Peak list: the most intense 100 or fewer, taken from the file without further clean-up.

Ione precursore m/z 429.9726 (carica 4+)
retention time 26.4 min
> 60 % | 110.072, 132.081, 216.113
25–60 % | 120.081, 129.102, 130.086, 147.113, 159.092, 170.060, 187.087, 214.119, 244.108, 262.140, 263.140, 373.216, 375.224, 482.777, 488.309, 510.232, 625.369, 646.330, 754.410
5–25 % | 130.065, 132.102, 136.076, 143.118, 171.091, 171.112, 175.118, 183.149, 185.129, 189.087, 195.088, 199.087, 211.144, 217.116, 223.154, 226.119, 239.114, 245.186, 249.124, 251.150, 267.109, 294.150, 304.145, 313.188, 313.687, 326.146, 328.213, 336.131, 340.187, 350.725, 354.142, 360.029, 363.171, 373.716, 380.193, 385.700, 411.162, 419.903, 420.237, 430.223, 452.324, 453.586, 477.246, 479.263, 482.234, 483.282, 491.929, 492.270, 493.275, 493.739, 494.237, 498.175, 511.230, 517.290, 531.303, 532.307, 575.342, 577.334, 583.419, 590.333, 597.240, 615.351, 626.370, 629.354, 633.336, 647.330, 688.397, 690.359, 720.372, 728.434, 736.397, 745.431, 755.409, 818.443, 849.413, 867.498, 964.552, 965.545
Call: GWDTHGVPIEHIIDK - 0.99
Elemental formula: C78H117N21O23
Precursor mass error: -1.1 ppm
Share of listed intensity explained: 47%
Backbone bonds with an ion: 13 of 14
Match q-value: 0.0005
From protein: Isoleucine--tRNA ligase, cytoplasmic (ILS1, P09436)
Position in protein: 83-97
Protein's organism: Saccharomyces cerevisiae
Observed mass: 1715.861 Da
Assigned peaks:
* 147.11 = y1
* 262.14 = y2
* 375.22 = y3
* 488.31 = y4
* 625.37 = y5
* 313.19 = y5 2+
* 754.41 = y6
* 867.50 = y7
* 964.55 = y8
* 482.78 = y8 2+
* 532.31 = y9 2+
* 629.35 = y11 2+
* 419.90 = y11 3+
* 453.59 = y12 3+
* 491.93 = y13 3+
* 244.11 = b2
* 597.24 = b5
* 482.23 = b9 2+
* 129.10 = y1-H2O
* 130.09 = y1-NH3
* 736.40 = y6-H2O
* 216.11 = a2
* 336.13 = internal DTH-H2O
* 340.19 = internal PIE
* 354.14 = internal DTH
* 380.19 = internal IEH
* 411.16 = internal DTHG
* 477.25 = internal PIEH
* 479.26 = internal HIID
* 493.28 = internal IEHI
* 590.33 = internal PIEHI
* 110.07 = immonium H
* 159.09 = immonium W
* 217.12 = a2 isotope
* 313.69 = y5 2+ isotope
* 420.24 = y11 3+ isotope
* 483.28 = y8 2+ isotope
* 626.37 = y5 isotope
* 755.41 = y6 isotope

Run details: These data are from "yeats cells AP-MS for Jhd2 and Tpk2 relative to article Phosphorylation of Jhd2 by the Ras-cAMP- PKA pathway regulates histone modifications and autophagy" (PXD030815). Organism: Saccharomyces cerevisiae. The study asks how glucose availability, via the Ras-cAMP-PKA pathway, regulates histone H3K4 trimethylation through phosphorylation of the demethylase Jhd2 by the PKA subunit Tpk2. Affinity purification-mass spectrometry of tagged Jhd2 and Tpk2 from yeast was used to find interacting proteins and to map Jhd2 phosphorylation sites (S321, S340). The protein sample was treated with trypsin for digestion. Fragmentation was carried out by HCD, with Q Exactive HF as the instrument.